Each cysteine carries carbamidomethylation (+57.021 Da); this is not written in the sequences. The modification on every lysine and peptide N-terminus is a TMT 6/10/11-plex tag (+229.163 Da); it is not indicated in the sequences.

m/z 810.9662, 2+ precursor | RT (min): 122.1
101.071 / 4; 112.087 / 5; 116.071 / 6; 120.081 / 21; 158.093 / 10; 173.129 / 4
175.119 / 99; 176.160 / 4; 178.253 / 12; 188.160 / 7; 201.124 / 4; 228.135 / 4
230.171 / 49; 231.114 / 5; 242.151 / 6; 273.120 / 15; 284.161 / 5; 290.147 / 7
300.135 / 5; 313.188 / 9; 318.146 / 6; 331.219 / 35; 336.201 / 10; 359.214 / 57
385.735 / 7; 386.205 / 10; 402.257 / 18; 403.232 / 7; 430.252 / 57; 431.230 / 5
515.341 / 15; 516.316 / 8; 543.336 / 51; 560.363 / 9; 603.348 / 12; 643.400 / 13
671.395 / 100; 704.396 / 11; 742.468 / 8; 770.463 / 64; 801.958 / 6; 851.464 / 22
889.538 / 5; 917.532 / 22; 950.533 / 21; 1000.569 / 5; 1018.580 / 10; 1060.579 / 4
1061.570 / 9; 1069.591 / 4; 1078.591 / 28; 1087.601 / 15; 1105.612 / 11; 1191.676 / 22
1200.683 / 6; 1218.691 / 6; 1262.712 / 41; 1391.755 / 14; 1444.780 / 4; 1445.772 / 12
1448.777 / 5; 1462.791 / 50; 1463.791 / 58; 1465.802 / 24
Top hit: EALQVFTSLLDR, probability 99%
Elemental formula: C70[13C]4H122N17[15N]O22 | Precursor error: +5.7 ppm | Intensity explained: 79% | Protein match: Oligopeptidase F (Dhaf_3050, B8G012) | Protein positions: 583-594 | Stretches of unproven order: none
Assigned peaks: 101.071 = imm(Q); 112.087 = imm(R-NH3); 120.081 = imm(F); 158.093 = y1-NH3; 173.129 = internal SL-CO; 175.119 = y1; 201.124 = internal SL; 228.135 = internal QV; 230.171 = tag ion; 242.151 = internal LQ; 273.120 = y2-NH3; 290.147 = y2; 313.188 = internal ALQ; 331.219 = a1; 359.214 = b1; 386.205 = y3-NH3; 402.257 = a2; 403.232 = y3; 430.252 = b2; 515.341 = a3; 516.316 = y4; 543.336 = b3; 603.348 = y5; 643.400 = a4; 671.395 = b4; 704.396 = y6; 742.468 = a5; 770.463 = b5; 801.958 = prec-H2O++; 851.464 = y7; 889.538 = a6; 917.532 = b6; 950.533 = y8; 1000.569 = b7-H2O; 1018.580 = b7; 1060.579 = y9-H2O; 1061.570 = y9-NH3; 1078.591 = y9; 1087.601 = b8-H2O; 1105.612 = b8; 1191.676 = y10; 1200.683 = b9-H2O; 1218.691 = b9; 1262.712 = y11

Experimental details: Derived from Desulfitobacterium hafniense DCB-2. Recorded for this sample: strain: DCB-2; material: cells; extract: OFF-Gel peptide fraction; fraction: 01. Digested with trypsin. Fragmentation was carried out by HCD, with Orbitrap Fusion Lumos as the instrument.